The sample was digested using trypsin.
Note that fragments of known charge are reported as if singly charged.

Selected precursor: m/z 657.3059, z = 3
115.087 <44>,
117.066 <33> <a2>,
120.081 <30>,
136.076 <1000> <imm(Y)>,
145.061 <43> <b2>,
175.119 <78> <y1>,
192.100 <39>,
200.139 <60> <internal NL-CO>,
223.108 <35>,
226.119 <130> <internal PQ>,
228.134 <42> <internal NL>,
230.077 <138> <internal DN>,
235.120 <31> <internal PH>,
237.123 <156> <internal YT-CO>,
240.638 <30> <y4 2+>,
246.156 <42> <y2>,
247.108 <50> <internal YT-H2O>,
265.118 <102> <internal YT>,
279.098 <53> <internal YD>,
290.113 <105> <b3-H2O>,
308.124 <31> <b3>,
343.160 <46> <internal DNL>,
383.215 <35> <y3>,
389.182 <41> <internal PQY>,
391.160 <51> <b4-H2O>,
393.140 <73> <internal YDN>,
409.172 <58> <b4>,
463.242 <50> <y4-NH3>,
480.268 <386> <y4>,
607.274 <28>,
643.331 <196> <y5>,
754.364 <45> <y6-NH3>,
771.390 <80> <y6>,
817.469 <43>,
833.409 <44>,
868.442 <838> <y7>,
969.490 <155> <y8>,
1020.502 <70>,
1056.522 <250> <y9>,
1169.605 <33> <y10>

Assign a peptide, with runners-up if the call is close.
GSYTYDNLSTPQYPHAR, almost certain

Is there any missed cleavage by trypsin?
No missed sites.

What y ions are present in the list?
y1, y2, y3, y4, y5, y6, y7, y8, y9 and y10.

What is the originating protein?
SFRICE_004051 (SFRICE_004051, A0A2H1VHL2, Spodoptera frugiperda), residues 537 to 553; the same sequence is also encoded elsewhere (other genes: 2).

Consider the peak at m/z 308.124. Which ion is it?
Peak at m/z 308.124, assigned b3: the first 3 residues (GSY), charge 1+.